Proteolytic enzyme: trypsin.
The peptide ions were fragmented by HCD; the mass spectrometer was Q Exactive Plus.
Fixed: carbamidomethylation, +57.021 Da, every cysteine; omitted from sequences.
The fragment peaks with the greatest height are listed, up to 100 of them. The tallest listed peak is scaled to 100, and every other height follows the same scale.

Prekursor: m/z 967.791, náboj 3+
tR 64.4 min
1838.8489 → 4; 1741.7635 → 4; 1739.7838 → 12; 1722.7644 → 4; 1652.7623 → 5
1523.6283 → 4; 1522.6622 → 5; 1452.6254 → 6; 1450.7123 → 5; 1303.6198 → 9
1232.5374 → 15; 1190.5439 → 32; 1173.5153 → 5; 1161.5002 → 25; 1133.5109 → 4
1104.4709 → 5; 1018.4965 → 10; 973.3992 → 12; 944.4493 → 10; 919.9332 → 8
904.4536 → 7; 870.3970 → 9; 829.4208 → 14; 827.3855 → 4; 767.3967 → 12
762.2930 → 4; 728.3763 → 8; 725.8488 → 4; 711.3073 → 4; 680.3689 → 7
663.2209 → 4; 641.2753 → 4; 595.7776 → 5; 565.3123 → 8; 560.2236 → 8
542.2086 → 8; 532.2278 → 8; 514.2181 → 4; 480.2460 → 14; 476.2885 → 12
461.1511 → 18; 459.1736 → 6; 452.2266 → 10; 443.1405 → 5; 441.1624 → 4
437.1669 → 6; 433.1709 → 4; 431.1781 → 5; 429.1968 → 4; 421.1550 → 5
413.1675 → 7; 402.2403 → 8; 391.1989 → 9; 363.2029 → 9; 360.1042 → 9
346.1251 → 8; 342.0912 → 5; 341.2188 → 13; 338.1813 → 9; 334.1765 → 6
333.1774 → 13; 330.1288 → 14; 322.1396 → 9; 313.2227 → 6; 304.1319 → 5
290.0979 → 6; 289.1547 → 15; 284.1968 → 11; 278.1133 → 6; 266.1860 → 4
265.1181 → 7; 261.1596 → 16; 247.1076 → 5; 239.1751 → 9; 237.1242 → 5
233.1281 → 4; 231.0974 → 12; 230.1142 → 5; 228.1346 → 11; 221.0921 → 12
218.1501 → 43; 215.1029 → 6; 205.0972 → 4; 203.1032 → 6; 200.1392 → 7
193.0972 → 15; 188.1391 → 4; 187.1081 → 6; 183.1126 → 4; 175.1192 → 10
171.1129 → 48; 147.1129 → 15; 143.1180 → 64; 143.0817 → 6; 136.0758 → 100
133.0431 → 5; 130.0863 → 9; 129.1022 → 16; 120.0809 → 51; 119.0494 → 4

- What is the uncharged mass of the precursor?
  The value is 2900.351 Da, the product of (m/z − 1.00728) and 3.

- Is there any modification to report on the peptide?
  None.

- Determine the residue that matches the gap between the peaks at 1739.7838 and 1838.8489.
  The distance between the peaks is 99.0651, which fits the residue mass of valine (V), 99.0684.

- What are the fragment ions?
  147.1129 y(1) +K | 218.1501 y(2) +A | 333.1774 y(3) +D | 480.2460 y(4) +F | 680.3689 y(6) +SI | 767.3967 y(7) +S | 904.4536 y(8) +H | 1018.4965 y(9) +N | 1190.5439 y(11) +GD | 595.7776 y(11)^2+ | 1303.6198 y(12) +I | 725.8488 y(13)^2+ +F | 1652.7623 y(15) +SD | 1739.7838 y(16) +S | 870.3970 y(16)^2+ | 1838.8489 y(17) +V | 919.9332 y(17)^2+ | 171.1129 b(2) +GI | 284.1968 b(3) +L | 341.2188 b(4) +G | 129.1022 y(1)-H2O | 130.0863 y(1)-NH3 | 200.1392 y(2)-H2O | 1173.5153 y(11)-NH3 | 1722.7644 y(16)-NH3 | 266.1860 b(3)-H2O | 143.1180 a(2) | 313.2227 a(4) | 187.1081 VS internal | 193.0972 GY-CO internal | 203.1032 TE-CO internal | 215.1029 DV internal | 221.0921 GY internal | 231.0974 TE internal | 237.1242 YT-CO internal | 247.1076 YT-H2O internal | 261.1596 FI internal | 265.1181 YT internal | 290.0979 SSD internal | 304.1319 GYT-H2O internal | 322.1396 GYT internal | 330.1288 DDV internal | 334.1765 LGY internal | 342.0912 EDD-H2O internal | 346.1251 TED internal | 360.1042 EDD internal | 429.1968 DDVV internal | 437.1669 SSDF internal | 459.1736 EDDV internal | 461.1511 TEDD internal | 120.0809 imm. F | 136.0758 imm. Y

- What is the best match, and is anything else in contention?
  GILGYTEDDVVSSDFIGDNHSSIFDAK [secure]